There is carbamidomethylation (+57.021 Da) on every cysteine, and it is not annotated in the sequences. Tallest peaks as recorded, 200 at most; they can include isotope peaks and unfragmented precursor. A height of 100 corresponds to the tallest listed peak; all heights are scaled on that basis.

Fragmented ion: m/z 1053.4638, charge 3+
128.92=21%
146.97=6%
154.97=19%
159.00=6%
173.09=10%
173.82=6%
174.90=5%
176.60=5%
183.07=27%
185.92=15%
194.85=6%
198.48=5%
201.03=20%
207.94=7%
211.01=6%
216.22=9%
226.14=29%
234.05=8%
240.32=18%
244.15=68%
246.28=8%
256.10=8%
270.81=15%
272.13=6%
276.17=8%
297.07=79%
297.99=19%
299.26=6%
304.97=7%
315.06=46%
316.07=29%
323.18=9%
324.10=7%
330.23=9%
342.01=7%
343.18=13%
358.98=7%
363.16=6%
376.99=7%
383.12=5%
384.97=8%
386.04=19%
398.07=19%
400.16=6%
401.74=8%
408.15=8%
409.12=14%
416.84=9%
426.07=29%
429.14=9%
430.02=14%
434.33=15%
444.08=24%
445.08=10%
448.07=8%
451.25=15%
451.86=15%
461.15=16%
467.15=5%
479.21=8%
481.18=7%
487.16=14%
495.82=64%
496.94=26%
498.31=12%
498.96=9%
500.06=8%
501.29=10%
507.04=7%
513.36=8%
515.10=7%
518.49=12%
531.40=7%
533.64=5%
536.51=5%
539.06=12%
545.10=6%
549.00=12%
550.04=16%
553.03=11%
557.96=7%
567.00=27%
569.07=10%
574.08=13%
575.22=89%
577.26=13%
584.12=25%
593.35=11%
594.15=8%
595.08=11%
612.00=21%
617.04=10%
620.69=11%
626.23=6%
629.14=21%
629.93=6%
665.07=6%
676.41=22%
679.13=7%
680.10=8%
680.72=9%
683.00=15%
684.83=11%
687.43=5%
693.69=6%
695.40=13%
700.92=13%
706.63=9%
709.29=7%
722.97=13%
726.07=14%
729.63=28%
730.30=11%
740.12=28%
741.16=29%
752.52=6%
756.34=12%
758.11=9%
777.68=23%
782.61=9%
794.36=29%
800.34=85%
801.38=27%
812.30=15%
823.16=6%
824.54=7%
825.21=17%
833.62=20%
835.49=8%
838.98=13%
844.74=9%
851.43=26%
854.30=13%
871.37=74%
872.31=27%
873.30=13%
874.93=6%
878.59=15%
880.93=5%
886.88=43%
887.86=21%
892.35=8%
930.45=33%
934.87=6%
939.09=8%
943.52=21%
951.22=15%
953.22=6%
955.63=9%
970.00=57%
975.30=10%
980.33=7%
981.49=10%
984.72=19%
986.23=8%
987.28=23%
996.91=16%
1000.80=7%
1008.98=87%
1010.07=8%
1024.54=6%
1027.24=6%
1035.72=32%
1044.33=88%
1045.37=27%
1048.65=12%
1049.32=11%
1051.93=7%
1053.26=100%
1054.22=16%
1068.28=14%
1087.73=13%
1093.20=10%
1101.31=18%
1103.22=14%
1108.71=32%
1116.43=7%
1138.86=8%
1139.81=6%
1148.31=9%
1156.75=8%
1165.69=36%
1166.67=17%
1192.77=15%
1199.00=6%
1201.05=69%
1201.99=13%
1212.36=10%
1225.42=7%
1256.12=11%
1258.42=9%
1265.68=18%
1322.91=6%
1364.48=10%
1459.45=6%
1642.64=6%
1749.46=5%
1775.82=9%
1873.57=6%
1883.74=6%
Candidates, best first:
1. EANEANEANEANEANETKENDAPQPTTTR - 99%
Elemental formula: C124H196N40O57; Monoisotopic mass: 3157.3668 Da; Mass error: +0.9 ppm; Intensity explained: 31%; Cleavages seen: 18 of 28; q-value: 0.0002; From protein: GH15225p (Ulp1, Q9VWK5); Residues: 1168-1196; Order not shown by the fragments: E1-A2, A11-E13, E16-N20, P23-Q24, P25-T26, T28-R29
What each peak is:
276.17  y2
376.99  y3
575.22  y5
800.34  y7
871.37  y8
986.23  y9
794.36  y14(2+)
886.88  y16(2+)
1044.33  y19(2+)
1108.71  y20(2+)
1165.69  y21(2+)
1201.05  y22(2+)
1265.68  y23(2+)
201.03  b2
315.06  b3
444.08  b4
515.10  b5
629.14  b6
758.11  b7
729.63  b14(2+)
461.15  y4-17
183.07  b2-18
297.07  b3-18
426.07  b4-18
740.12  b7-18
741.16  b7-17
173.09  a2
801.38  y7 13C
872.31  y8 13C

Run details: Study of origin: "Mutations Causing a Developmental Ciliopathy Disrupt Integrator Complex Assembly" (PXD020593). The study's record names Drosophila melanogaster and Homo sapiens. Experimental condition: strain: S2. The digest was prepared with trypsin. Instrument for these spectra: Orbitrap Fusion. Fragments were measured at unit resolution, so match them within 0.5 m/z.